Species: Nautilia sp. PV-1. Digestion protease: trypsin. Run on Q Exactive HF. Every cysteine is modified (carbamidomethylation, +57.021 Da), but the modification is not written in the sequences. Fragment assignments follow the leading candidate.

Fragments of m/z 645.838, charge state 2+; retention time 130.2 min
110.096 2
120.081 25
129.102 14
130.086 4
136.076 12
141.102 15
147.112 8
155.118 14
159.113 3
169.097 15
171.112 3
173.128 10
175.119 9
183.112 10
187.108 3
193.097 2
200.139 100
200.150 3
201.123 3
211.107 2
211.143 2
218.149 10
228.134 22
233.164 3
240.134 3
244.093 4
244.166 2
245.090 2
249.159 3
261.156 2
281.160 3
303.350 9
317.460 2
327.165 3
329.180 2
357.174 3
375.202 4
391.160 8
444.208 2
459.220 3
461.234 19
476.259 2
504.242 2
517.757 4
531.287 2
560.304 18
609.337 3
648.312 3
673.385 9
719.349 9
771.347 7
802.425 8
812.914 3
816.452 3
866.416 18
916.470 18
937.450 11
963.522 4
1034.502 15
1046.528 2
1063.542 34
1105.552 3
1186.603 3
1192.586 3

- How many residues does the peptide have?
  Its length is 11 residues.

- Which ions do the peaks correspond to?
  147.112 [y1 +K] | 218.149 [y2 +A] | 461.234 [y4 +NE] | 560.304 [y5 +V] | 673.385 [y6 +I] | 802.425 [y7 +E] | 916.470 [y8 +N] | 1063.542 [y9 +F] | 228.134 [b2 +NI] | 375.202 [b3 +F] | 129.102 [y1-H2O] | 130.086 [y1-NH3] | 201.123 [y2-NH3] | 329.180 [y3-H2O] | 444.208 [y4-NH3] | 211.107 [b2-NH3] | 200.139 [a2] | 244.093 [internal-NE] | 357.174 [internal-NEI] | 391.160 [internal-FNE] | 504.242 [internal-IFNE] | 120.081 [imm F]

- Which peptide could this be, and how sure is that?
  NIFNEIVNEAK
Reliability: 99%
Runners-up: none

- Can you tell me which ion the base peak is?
  That peak, m/z 200.139, is a2: the first 2 residues (NI), charge 1+, minus CO.

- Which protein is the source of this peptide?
  Chaperone protein ClpB (NAMH_0608, B9L8R6, Nautilia profundicola), residues 9 to 19.

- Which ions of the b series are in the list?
  b2 and b3.